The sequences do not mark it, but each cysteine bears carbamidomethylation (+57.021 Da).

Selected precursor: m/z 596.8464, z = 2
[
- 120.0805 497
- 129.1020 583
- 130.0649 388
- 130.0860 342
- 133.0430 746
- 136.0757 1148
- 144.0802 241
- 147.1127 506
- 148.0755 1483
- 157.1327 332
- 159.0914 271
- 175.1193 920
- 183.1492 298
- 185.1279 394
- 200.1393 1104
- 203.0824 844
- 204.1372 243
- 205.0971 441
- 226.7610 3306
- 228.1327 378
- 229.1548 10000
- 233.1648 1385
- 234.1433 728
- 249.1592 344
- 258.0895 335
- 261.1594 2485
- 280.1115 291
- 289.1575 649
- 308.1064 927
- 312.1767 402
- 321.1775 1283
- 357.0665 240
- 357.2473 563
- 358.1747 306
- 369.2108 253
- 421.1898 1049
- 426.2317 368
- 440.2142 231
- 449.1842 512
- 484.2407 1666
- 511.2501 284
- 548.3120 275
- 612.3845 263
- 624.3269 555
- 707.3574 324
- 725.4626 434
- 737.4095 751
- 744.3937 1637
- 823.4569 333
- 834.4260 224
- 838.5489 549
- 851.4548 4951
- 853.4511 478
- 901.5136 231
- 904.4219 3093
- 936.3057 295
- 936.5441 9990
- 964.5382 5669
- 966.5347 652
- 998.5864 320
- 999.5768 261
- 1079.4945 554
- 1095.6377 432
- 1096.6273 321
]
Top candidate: PPCILNIPLR
Estimated probability: 0.80
Observed mass: 1191.678 Da
Peaks accounted for: immonium C(cam) (133.0430); y1 (175.1193); y9^2+ (548.3120); y5 (612.3845); y6 (725.4626); y7 (838.5489); y8 (998.5864); y9 (1095.6377)

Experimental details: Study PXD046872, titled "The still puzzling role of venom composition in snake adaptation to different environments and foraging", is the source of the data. Conditions of this sample: material: venom (pooled per species); extract: in-solution tryptic digest (FASP); setting: wild-caught, Amazon rainforest. Digestion of the proteins employed trypsin. MS instrument: Orbitrap Exploris 480.